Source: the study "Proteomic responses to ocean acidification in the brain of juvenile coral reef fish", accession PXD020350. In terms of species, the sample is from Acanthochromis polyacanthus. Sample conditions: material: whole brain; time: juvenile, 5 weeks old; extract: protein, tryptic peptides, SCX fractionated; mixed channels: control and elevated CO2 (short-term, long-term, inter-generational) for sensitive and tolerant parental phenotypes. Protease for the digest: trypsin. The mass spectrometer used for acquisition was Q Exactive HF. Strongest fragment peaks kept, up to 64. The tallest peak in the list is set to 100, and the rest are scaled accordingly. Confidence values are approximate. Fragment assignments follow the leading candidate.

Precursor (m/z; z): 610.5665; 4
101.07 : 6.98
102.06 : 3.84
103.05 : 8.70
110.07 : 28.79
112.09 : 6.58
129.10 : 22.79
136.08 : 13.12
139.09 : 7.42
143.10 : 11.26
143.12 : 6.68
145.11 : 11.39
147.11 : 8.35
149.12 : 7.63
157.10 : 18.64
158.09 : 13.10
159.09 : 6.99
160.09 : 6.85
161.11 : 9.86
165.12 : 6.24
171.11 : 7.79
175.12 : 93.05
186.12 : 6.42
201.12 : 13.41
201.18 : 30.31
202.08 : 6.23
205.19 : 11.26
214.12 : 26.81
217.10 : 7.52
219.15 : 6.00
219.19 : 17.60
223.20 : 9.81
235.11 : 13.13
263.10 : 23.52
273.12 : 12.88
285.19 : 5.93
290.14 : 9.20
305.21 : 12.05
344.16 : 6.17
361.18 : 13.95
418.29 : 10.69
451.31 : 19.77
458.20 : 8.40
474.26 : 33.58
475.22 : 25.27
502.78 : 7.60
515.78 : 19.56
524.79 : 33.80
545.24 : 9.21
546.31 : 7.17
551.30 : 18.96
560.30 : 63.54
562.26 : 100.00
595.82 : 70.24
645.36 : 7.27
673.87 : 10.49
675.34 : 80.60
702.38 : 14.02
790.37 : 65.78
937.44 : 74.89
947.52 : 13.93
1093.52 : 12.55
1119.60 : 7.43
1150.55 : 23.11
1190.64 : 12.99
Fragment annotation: 112.09 immonium R-NH3, 129.10 internal GV-CO, 143.12 internal AV-CO, 157.10 internal GV, 158.09 y1-NH3, 171.11 internal AV, 175.12 y1, 201.12 internal IS, 202.08 internal SN, 214.12 internal GGV, 235.11 internal FD-CO, 263.10 internal FD, 273.12 y2-NH3, 290.14 y2, 344.16 y3-NH3, 361.18 y3, 458.20 y4-NH3, 474.26 b7^2+, 475.22 y4, 515.78 b8-H2O^2+, 524.79 b8^2+, 545.24 y5-NH3, 551.30 b9-H2O^2+, 560.30 b9^2+, 562.26 y5, 595.82 b10^2+, 645.36 b11^2+, 673.87 b12^2+, 675.34 y6, 702.38 b13^2+, 790.37 y7, 937.44 y8, 947.52 b7, 1093.52 y10, 1119.60 b9, 1150.55 y11, 1190.64 b10
Proposed sequence: [iTRAQ8plex]-RGTGGVDTAAVGGVFDISNADR
Confidence: almost certain
Chemical formula: C95[13C]7H167N32[15N]O36
Monoisotopic mass: 2438.2457 Da
Mass error: -3.6 ppm
Bonds covered: 15 of 21
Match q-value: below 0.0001
Measured neutral mass: 2438.237 Da